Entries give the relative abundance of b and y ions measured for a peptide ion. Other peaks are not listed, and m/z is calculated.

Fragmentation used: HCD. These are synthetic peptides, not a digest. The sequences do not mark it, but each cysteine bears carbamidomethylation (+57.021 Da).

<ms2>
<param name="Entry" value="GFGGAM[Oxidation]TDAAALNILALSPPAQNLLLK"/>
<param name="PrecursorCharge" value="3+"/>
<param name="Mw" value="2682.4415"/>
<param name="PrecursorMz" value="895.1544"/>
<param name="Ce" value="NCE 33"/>
<peakList>
  <ion mz="147.113" intensity="8" label="y1"/>
  <ion mz="187.144" intensity="7" label="y3++"/>
  <ion mz="260.197" intensity="4" label="y2"/>
  <ion mz="262.119" intensity="1" label="b3"/>
  <ion mz="373.281" intensity="2" label="y3"/>
  <ion mz="390.177" intensity="2" label="b5"/>
  <ion mz="448.782" intensity="4" label="y8++"/>
  <ion mz="486.365" intensity="2" label="y4"/>
  <ion mz="497.308" intensity="27" label="y9++"/>
  <ion mz="600.408" intensity="3" label="y5"/>
  <ion mz="728.466" intensity="2" label="y6"/>
  <ion mz="753.287" intensity="3" label="b8"/>
  <ion mz="799.504" intensity="3" label="y7"/>
  <ion mz="824.324" intensity="3" label="b9"/>
  <ion mz="895.361" intensity="8" label="b10"/>
  <ion mz="896.556" intensity="16" label="y8"/>
  <ion mz="966.399" intensity="34" label="b11"/>
  <ion mz="993.609" intensity="100" label="y9"/>
  <ion mz="1079.483" intensity="11" label="b12"/>
  <ion mz="1080.641" intensity="32" label="y10"/>
  <ion mz="1193.526" intensity="37" label="b13"/>
  <ion mz="1193.725" intensity="10" label="y11"/>
  <ion mz="1264.762" intensity="9" label="y12"/>
  <ion mz="1306.610" intensity="10" label="b14"/>
  <ion mz="1377.846" intensity="5" label="y13"/>
</peakList>
</ms2>

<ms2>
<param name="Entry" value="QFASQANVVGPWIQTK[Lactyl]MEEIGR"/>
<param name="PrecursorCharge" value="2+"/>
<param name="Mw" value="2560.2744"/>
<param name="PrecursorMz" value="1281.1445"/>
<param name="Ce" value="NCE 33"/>
<peakList>
  <ion mz="175.119" intensity="17" label="y1"/>
  <ion mz="232.140" intensity="10" label="y2"/>
  <ion mz="276.134" intensity="9" label="b2"/>
  <ion mz="345.224" intensity="12" label="y3"/>
  <ion mz="347.171" intensity="15" label="b3"/>
  <ion mz="434.203" intensity="6" label="b4"/>
  <ion mz="474.267" intensity="12" label="y4"/>
  <ion mz="603.310" intensity="10" label="y5"/>
  <ion mz="734.350" intensity="12" label="y6"/>
  <ion mz="934.466" intensity="9" label="y7"/>
  <ion mz="945.479" intensity="3" label="b9"/>
  <ion mz="1035.514" intensity="15" label="y8"/>
  <ion mz="1163.573" intensity="24" label="y9"/>
  <ion mz="1276.657" intensity="12" label="y10"/>
  <ion mz="1559.789" intensity="39" label="y12"/>
  <ion mz="1616.810" intensity="100" label="y13"/>
  <ion mz="1715.879" intensity="54" label="y14"/>
  <ion mz="1814.947" intensity="11" label="y15"/>
  <ion mz="1928.990" intensity="7" label="y16"/>
</peakList>
</ms2>

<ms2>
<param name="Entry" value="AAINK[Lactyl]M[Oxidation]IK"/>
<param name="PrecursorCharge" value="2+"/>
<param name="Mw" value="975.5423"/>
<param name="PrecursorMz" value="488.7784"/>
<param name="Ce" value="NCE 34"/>
<peakList>
  <ion mz="143.081" intensity="77" label="b2"/>
  <ion mz="147.113" intensity="44" label="y1"/>
  <ion mz="260.197" intensity="5" label="y2"/>
  <ion mz="370.208" intensity="10" label="b4"/>
  <ion mz="607.348" intensity="100" label="y4"/>
  <ion mz="834.475" intensity="79" label="y6"/>
</peakList>
</ms2>

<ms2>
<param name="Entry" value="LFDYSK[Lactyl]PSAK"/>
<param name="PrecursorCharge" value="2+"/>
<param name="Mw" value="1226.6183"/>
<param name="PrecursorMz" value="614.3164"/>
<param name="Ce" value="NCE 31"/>
<peakList>
  <ion mz="147.113" intensity="25" label="y1"/>
  <ion mz="218.150" intensity="9" label="y2"/>
  <ion mz="261.160" intensity="29" label="b2"/>
  <ion mz="305.182" intensity="6" label="y3"/>
  <ion mz="376.187" intensity="23" label="b3"/>
  <ion mz="402.235" intensity="100" label="y4"/>
  <ion mz="413.703" intensity="1" label="b6++"/>
  <ion mz="426.727" intensity="1" label="y7++"/>
  <ion mz="462.229" intensity="3" label="b7++"/>
  <ion mz="539.250" intensity="3" label="b4"/>
  <ion mz="541.264" intensity="1" label="b9++"/>
  <ion mz="557.774" intensity="3" label="y9++"/>
  <ion mz="602.351" intensity="72" label="y5"/>
  <ion mz="689.383" intensity="30" label="y6"/>
  <ion mz="852.446" intensity="26" label="y7"/>
  <ion mz="967.473" intensity="77" label="y8"/>
  <ion mz="1114.542" intensity="11" label="y9"/>
</peakList>
</ms2>

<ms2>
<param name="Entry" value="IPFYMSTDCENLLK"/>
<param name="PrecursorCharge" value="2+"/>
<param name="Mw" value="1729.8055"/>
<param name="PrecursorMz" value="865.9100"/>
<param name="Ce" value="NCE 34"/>
<peakList>
  <ion mz="147.113" intensity="68" label="y1"/>
  <ion mz="211.144" intensity="100" label="b2"/>
  <ion mz="260.197" intensity="30" label="y2"/>
  <ion mz="358.213" intensity="36" label="b3"/>
  <ion mz="487.324" intensity="40" label="y4"/>
  <ion mz="521.276" intensity="17" label="b4"/>
  <ion mz="616.366" intensity="9" label="y5"/>
  <ion mz="776.397" intensity="41" label="y6"/>
  <ion mz="891.424" intensity="25" label="y7"/>
  <ion mz="992.472" intensity="32" label="y8"/>
  <ion mz="1079.504" intensity="73" label="y9"/>
  <ion mz="1210.544" intensity="50" label="y10"/>
  <ion mz="1373.608" intensity="43" label="y11"/>
  <ion mz="1520.676" intensity="13" label="y12"/>
</peakList>
</ms2>

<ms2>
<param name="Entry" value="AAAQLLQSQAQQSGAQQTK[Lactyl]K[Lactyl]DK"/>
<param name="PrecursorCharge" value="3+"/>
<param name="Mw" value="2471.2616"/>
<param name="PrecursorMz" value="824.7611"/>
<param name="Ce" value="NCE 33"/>
<peakList>
  <ion mz="143.081" intensity="21" label="b2"/>
  <ion mz="147.113" intensity="25" label="y1"/>
  <ion mz="214.119" intensity="21" label="b3"/>
  <ion mz="262.140" intensity="29" label="y2"/>
  <ion mz="342.177" intensity="38" label="b4"/>
  <ion mz="446.243" intensity="4" label="y6++"/>
  <ion mz="455.261" intensity="46" label="b5"/>
  <ion mz="462.256" intensity="57" label="y3"/>
  <ion mz="568.345" intensity="32" label="b6"/>
  <ion mz="662.372" intensity="39" label="y4"/>
  <ion mz="696.404" intensity="19" label="b7"/>
  <ion mz="763.420" intensity="65" label="y5"/>
  <ion mz="783.436" intensity="11" label="b8"/>
  <ion mz="891.478" intensity="58" label="y6"/>
  <ion mz="911.495" intensity="11" label="b9"/>
  <ion mz="982.532" intensity="14" label="b10"/>
  <ion mz="1019.537" intensity="43" label="y7"/>
  <ion mz="1090.574" intensity="30" label="y8"/>
  <ion mz="1110.590" intensity="7" label="b11"/>
  <ion mz="1147.595" intensity="69" label="y9"/>
  <ion mz="1165.601" intensity="5" label="y20++"/>
  <ion mz="1234.627" intensity="100" label="y10"/>
  <ion mz="1362.686" intensity="30" label="y11"/>
  <ion mz="1490.745" intensity="8" label="y12"/>
  <ion mz="1561.782" intensity="8" label="y13"/>
</peakList>
</ms2>